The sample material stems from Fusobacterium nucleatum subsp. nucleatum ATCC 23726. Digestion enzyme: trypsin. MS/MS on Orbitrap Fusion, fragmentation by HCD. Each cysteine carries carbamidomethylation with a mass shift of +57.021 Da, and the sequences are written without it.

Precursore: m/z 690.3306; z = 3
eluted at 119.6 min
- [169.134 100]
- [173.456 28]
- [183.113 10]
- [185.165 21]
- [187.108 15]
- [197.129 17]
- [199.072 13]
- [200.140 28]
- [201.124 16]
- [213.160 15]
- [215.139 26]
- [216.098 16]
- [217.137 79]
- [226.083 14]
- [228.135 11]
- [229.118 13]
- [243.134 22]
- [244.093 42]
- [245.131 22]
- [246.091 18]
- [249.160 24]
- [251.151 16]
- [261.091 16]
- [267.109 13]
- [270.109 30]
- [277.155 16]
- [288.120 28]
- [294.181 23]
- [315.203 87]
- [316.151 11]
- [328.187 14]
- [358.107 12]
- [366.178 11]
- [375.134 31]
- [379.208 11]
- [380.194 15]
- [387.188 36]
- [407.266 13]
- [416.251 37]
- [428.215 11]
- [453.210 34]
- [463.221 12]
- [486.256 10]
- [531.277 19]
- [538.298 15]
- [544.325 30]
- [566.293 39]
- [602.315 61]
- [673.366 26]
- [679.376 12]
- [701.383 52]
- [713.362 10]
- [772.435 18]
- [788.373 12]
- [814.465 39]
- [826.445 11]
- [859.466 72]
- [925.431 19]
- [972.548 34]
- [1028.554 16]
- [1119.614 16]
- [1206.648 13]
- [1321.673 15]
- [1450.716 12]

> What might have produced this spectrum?
IMNEMEDSFLSVEHIFK
Confidence in the match: high
Competing matches: -

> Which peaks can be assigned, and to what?
mz,ion
217.137,a2
245.131,b2
277.155,y2-NH3
294.181,y2
316.151,internal SVE
366.178,internal VEH
375.134,internal MNE
380.194,internal EHI
407.266,y3
453.210,internal SVEH
463.221,internal DSFL
544.325,y4
673.366,y5
772.435,y6
859.466,y7
972.548,y8
1119.614,y9
1206.648,y10
1321.673,y11
1450.716,y12